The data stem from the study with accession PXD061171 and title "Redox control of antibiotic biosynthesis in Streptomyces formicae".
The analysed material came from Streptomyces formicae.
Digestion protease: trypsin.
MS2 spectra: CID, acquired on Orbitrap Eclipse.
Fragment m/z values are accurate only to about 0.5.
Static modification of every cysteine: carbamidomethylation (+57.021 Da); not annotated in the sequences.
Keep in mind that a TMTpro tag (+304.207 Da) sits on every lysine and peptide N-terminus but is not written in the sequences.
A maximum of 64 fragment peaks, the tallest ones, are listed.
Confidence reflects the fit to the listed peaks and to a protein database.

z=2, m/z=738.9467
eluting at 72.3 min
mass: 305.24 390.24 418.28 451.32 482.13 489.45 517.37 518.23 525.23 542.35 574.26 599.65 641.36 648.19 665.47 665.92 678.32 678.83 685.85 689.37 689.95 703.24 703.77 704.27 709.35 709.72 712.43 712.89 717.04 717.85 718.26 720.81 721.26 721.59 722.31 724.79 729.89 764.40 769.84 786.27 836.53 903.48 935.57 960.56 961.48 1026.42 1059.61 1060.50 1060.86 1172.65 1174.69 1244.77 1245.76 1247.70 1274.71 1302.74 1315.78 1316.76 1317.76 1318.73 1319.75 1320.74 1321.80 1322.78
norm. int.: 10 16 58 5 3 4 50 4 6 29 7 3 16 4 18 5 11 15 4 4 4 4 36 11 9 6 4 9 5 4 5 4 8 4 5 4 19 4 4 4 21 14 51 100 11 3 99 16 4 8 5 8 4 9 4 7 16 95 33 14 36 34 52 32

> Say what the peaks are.
542.35 [y6] | 641.36 [y7] | 903.48 [y9] | 960.56 [y10] | 1059.61 [y11] | 418.28 [b1] | 517.37 [b2] | 574.26 [b3] | 836.53 [b5] | 935.57 [b6] | 1174.69 [b9] | 1302.74 [b11] | 525.23 [y6-NH3] | 390.24 [a1] | 489.45 [a2] | 1274.71 [a11] | 729.89 [prec-H2O++] | 518.23 [b2 13C] | 961.48 [y10 13C] | 1060.50 [y11 13C]

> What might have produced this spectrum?
LVGYVVPAAGAR (0.99)

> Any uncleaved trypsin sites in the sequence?
Missed cleavages: none.

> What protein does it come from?
Siderophore biosynthesis non-ribosomal peptide synthetase modules (KY5_0291, A0A291Q0P4), residues 913 to 924.

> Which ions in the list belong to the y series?
y6, y7, y9, y10 and y11.

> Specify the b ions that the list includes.
b1, b2, b3, b5, b6, b9 and b11.